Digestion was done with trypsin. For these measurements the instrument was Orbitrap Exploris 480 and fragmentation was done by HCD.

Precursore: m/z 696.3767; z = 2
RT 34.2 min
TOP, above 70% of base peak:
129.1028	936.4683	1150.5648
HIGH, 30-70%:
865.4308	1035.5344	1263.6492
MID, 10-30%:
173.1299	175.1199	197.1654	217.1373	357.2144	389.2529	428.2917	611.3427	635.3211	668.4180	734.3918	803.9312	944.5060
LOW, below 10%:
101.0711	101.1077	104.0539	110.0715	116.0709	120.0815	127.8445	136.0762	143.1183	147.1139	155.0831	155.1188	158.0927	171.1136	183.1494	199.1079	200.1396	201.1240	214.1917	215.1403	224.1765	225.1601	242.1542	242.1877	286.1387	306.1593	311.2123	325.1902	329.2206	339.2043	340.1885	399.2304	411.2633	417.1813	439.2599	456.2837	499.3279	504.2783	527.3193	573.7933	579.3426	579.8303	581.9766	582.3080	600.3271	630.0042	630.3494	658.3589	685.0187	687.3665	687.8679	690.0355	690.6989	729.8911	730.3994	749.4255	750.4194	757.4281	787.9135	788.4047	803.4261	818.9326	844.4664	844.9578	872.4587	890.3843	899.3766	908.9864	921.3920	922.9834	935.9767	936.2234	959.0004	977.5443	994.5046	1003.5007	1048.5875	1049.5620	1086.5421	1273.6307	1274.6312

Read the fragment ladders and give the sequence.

The precursor sits at m/z 696.3767 with charge 2+, so the neutral mass is 1390.739 Da.

y series from the C-terminal end, starting value H2O + H+ (19.018):
y1 175.1199: +156.1021 = R
y3 389.2529: +214.1330 = a gap that could be L/I + T
y4 504.2783: +115.0254 = D
y5 635.3211: +131.0428 = M
y6 734.3918: +99.0707 = V
y7 865.4308: +131.0390 = M
y8 936.4683: +71.0375 = A
y9 1035.5344: +99.0661 = V
y10 1150.5648: +115.0304 = D
y11 1263.6492: +113.0844 = L/I
Between the last y ion and the whole peptide (MH+): 128.10 = K

Reading the b ions from the N-terminus, with a proton (1.007) as the start:
b2 242.1877: +241.1804 = a gap that could be K + L/I
b3 357.2144: +115.0267 = D
b4 456.2837: +99.0693 = V
b5 527.3193: +71.0356 = A
b6 658.3589: +131.0396 = M
b7 757.4281: +99.0692 = V
b9 1003.5007: +246.0726 = a gap that could be D + M
Remainder from the last b ion to MH+ minus water: 370.23 = unidentified residues

Reading, N- to C-terminus: KLDVAMVMD<214.1330>R (unresolved stretches are given as masses). L is written for L/I.

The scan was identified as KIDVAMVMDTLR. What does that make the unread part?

TL accounts for the 214.1330 gap (calc. 214.132).
Peptide mass: 1390.731 Da (calculated).

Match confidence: confident
Labelled peaks:
a1	101.1077
M immonium	104.0539
VA-28 internal	143.1183
y1-17	158.0927
VA internal	171.1136
y1	175.1199
a2	214.1917
TL internal	215.1403
b2-18	224.1765
b2-17	225.1601
b2	242.1877
DVA internal	286.1387
a3	329.2206
b3-18	339.2043
b3-17	340.1885
b3	357.2144
y3	389.2529
DVAM internal	417.1813
a4	428.2917
b4-17	439.2599
b4	456.2837
a5	499.3279
y4	504.2783
b5	527.3193
y5	635.3211
b6	658.3589
precursor-18^2+	687.3665
precursor-17^2+	687.8679
y6	734.3918
b7	757.4281
y7	865.4308
y8	936.4683
b9	1003.5007
y9	1035.5344
b10-18	1086.5421
y10	1150.5648
y11	1263.6492